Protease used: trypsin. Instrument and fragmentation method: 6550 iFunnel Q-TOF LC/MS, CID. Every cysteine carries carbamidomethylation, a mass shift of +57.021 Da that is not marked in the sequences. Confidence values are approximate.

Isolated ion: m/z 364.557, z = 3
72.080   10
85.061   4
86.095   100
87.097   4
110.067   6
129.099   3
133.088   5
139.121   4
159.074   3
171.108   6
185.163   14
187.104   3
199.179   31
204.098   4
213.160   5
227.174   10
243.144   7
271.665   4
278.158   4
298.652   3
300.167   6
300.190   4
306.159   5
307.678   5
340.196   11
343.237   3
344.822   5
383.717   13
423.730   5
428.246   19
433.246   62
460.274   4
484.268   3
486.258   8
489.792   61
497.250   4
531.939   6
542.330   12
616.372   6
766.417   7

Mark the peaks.
542.330 → y5
271.665 → y5(2+)
340.196 → y6(2+) +H
766.417 → y7 +S
383.717 → y7(2+)
433.246 → y8(2+) +V
489.792 → y9(2+) +L
227.174 → b2 +IL
428.246 → y4-17
199.179 → a2
185.163 → internal-LV-28
213.160 → internal-LV
300.190 → internal-LVS
72.080 → immonium V
86.095 → immonium L/I
87.097 → immonium L/I M+1

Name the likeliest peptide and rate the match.
  ILVSHPLNAK	very high, 99%

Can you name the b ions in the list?
b2.

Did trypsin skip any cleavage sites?
Count: 0.

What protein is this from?
2,3-bisphosphoglycerate-independent phosphoglycerate mutase 1 (L484_009684, W9S310, Morus notabilis), residues 213 to 222.